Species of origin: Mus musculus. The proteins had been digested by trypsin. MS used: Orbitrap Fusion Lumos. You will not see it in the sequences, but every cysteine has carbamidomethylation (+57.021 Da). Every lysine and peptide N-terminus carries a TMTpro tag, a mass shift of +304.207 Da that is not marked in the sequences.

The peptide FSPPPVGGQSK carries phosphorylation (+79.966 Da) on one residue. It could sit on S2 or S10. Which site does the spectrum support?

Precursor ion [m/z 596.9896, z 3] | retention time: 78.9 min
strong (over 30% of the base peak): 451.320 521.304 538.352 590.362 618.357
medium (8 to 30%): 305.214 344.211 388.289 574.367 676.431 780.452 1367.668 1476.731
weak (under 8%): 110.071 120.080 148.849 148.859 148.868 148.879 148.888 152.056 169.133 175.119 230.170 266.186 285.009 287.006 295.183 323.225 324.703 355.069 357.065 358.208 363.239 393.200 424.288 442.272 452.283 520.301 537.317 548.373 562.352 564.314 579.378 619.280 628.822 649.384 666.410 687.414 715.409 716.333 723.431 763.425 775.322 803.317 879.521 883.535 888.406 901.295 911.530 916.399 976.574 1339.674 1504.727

The ions y2 at 538.352, y5 at 780.452 and y7 at 976.574 fit S2 and not S10. The peptide is FS(ph)PPPVGGQSK; the site is S2.

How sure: almost certain, 99%
Ions assigned:
ion	m/z
y1	451.320
y2	538.352
y3	666.410
y4	723.431
y5	780.452
y6	879.521
y7	976.574
y8++	537.317
b1	452.283
b2	619.280
b3	716.333
y3-NH3	649.384
y3-H2O++	324.703
y5-NH3	763.425
b2-H3PO4	521.304
b3-H3PO4	618.357
b4-H3PO4	715.409
b6-H3PO4	911.530
a1	424.288
F immonium	120.080
cleaved tag	305.214